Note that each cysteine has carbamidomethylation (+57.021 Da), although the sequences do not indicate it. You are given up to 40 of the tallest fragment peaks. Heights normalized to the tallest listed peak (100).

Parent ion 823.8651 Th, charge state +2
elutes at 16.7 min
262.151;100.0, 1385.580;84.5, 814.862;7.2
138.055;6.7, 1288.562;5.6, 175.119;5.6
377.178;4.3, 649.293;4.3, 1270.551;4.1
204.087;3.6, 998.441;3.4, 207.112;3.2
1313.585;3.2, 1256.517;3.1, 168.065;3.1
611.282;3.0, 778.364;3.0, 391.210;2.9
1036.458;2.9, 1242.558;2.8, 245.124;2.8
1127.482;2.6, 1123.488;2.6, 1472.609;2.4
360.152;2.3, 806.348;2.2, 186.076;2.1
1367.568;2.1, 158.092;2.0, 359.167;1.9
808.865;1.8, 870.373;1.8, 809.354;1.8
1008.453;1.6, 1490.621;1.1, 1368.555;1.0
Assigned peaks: 158.092 is y1-NH3 | 175.119 is y1 | 207.112 is a2 | 245.124 is y2-NH3 | 262.151 is y2 | 359.167 is y3-H2O | 360.152 is y3-NH3 | 377.178 is y3 | 391.210 is b3 | 611.282 is y5 | 649.293 is b5 | 814.862 is precursor-H2O++ | 870.373 is y7 | 998.441 is y8 | 1008.453 is a8 | 1036.458 is b8 | 1123.488 is b9 | 1127.482 is y9 | 1242.558 is a10 | 1256.517 is y10 | 1270.551 is b10 | 1367.568 is b11-H2O | 1368.555 is b11-NH3 | 1385.580 is b11 | 1472.609 is b12
Top candidate: SFREEQCVSFN[Deamidated]SR [firm, 99%]
PTMs: deamidation on N11
Molecular formula: C68H103N21O25S
Theoretical neutral mass: 1645.7155 Da
Precursor error: +0.1 ppm
Bond coverage: 9 of 12
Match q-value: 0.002
Observed mass: 1645.716 Da
Stretches of unproven order: S1-R3, C7-V8

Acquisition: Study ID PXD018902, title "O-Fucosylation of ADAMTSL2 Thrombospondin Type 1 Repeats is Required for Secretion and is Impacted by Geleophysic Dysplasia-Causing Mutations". Sample source (organism): Mus musculus. The sample: strain: HEK293T (expression host); material: purified recombinant ADAMTSL2-Myc-6xHis protein. The peptides result from digestion with trypsin. Setup: Q Exactive, HCD.